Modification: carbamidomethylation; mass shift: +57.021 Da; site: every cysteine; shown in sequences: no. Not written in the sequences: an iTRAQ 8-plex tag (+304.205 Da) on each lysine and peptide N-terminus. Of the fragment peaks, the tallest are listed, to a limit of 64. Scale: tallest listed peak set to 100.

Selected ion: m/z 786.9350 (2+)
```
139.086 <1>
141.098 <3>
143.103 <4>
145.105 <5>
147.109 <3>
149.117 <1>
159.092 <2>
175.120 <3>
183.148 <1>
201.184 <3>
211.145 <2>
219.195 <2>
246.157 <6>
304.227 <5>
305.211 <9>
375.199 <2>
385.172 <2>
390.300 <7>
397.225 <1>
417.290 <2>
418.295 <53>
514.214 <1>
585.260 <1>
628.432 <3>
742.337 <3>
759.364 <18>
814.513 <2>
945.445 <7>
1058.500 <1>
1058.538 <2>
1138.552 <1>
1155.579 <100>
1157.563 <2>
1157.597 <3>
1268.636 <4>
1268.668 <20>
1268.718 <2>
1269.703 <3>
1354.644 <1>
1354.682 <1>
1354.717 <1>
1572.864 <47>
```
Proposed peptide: LPLWPSAEEAR
Confidence in the match: confident
PTMs: only the fixed ones
Share of listed intensity explained: 80%
Identified fragments: 1155.579: y10 | 418.295: b1 | 1572.864: parent | 759.364: y7 | 305.211: cleaved tag | 390.300: a1 | 945.445: y8 | 246.157: y2 | 742.337: y7-NH3 | 628.432: b3 | 175.120: y1 | 814.513: b4 | 375.199: y3 | 1058.538: y9 | 159.092: imm. W | 211.145: int(PL) | 385.172: int(PSAE) | 1138.552: y10-NH3 | 397.225: int(PLW) | 183.148: int(PL-CO) | 514.214: int(PSAEE)

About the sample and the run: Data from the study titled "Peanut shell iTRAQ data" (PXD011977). Species sampled: Arachis hypogaea. Conditions of this sample: run type: fraction series; material: shell; extract: high-pH reversed-phase peptide fraction; itraq channels: mixed treatment conditions. Enzyme: trypsin. Recorded on TripleTOF 5600.